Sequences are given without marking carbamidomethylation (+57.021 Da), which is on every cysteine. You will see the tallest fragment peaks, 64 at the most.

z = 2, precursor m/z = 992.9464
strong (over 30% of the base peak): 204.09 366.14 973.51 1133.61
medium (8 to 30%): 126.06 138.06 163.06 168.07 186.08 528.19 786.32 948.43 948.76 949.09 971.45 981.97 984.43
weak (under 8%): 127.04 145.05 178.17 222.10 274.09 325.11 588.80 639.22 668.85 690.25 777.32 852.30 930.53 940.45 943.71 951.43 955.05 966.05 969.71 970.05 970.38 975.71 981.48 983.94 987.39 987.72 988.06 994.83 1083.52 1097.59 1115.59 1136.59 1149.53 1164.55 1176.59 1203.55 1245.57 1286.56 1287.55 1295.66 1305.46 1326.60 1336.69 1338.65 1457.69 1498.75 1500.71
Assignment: EDTDDRNKM[+15.9949]SVVTESSR (very weak); else N[+0.9840]EAIQAAHDSVAQEGQCR (very weak); else NEAIQ[+0.9840]AAHDSVAQEGQCR (very weak)
Observed mass: 1983.878 Da
Peak identities for the leading candidate:
- 983.94: precursor-H2O++
- 984.43: precursor-NH3++

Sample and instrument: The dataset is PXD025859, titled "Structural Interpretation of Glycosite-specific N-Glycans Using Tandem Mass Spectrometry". Experimental condition: organism: Mus musculus; material: brain; treatment: untreated; extract: MAX glycopeptide enrichment. Proteins were proteolysed with trypsin. Which instrument and fragmentation? Orbitrap Fusion Lumos and HCD.